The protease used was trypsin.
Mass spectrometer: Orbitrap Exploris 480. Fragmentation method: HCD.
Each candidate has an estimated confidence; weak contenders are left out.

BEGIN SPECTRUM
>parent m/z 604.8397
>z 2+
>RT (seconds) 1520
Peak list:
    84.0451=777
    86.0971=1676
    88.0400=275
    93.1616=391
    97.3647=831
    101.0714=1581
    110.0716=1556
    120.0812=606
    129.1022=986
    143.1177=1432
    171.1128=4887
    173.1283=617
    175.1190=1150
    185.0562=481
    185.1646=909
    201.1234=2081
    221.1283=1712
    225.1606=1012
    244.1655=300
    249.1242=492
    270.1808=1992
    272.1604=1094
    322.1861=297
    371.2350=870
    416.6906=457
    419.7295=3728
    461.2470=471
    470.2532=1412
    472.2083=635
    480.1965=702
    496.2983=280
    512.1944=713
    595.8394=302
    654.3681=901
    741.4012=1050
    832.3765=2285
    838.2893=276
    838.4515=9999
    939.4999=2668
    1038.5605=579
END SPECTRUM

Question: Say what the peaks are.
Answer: {"175.1190": "y1", "496.2983": "y4", "654.3681": "y6", "741.4012": "y7", "838.4515": "y8", "419.7295": "y8++", "939.4999": "y9", "470.2532": "y9++", "1038.5605": "y10", "171.1128": "b2", "270.1808": "b3", "461.2470": "b10++", "143.1177": "a2", "595.8394": "precursor-H2O++", "173.1283": "int. VT-CO", "201.1234": "int. VT", "272.1604": "int. AVT", "322.1861": "int. AHL", "86.0971": "immonium L/I", "110.0716": "immonium H"}

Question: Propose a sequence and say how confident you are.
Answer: VAVTPSSAAHLR (very strong, 99%)

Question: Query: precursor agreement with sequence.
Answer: m/z (calc) = 604.8409; error = -2.0 ppm.